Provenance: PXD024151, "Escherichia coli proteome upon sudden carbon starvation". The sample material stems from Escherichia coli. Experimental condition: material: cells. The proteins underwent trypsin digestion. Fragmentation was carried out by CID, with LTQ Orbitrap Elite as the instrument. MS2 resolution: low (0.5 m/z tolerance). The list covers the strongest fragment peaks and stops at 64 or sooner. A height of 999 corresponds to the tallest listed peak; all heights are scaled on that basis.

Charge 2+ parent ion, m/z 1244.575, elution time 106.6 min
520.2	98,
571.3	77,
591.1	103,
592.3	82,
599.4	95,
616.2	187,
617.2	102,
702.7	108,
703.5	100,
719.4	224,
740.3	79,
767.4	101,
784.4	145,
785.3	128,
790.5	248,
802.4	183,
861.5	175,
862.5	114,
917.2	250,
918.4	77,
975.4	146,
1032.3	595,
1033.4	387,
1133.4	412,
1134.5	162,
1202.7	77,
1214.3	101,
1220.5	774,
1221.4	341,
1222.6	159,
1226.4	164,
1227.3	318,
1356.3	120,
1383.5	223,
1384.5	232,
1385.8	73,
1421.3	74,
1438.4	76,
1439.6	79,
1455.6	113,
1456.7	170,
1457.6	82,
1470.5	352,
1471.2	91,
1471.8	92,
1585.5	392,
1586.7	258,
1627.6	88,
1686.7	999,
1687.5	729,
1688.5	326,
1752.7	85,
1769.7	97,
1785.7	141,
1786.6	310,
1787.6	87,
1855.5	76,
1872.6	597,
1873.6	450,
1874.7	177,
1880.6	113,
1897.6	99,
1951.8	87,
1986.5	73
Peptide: MQENISVTDSYSTGNAAQAMLEK (secure)
Modified residues: none
Molecular formula: C102H166N28O40S2
Protein match: DNA-cytosine methyltransferase (dcm, P0AEE0)
Protein positions: 1-23
Explained peaks:
520.2	y4+
591.1	y5+
719.4	y6+
790.5	y7+
861.5	y8+
975.4	y9+
1032.3	y10+
1133.4	y11+
1220.5	y12+
1383.5	y13+
1470.5	y14+
1585.5	y15+
1686.7	y16+
1785.7	y17+
1872.6	y18+
616.2	b5+
802.4	b7+
1456.7	b13+
1627.6	b15+
1769.7	b17+
1897.6	b18+
1202.7	y12-H2O+
1438.4	b13-H2O+
1439.6	b13-NH3+
1752.7	b17-NH3+
1880.6	b18-NH3+
1951.8	b19-NH3+
784.4	b7-H2O+ or y15-H2O++
862.5	y8+ M+1
1033.4	y10+ M+1
1134.5	y11+ M+1
1221.4	y12+ M+1
1384.5	y13+ M+1
1457.6	b13+ M+1
1687.5	y16+ M+1
1873.6	y18+ M+1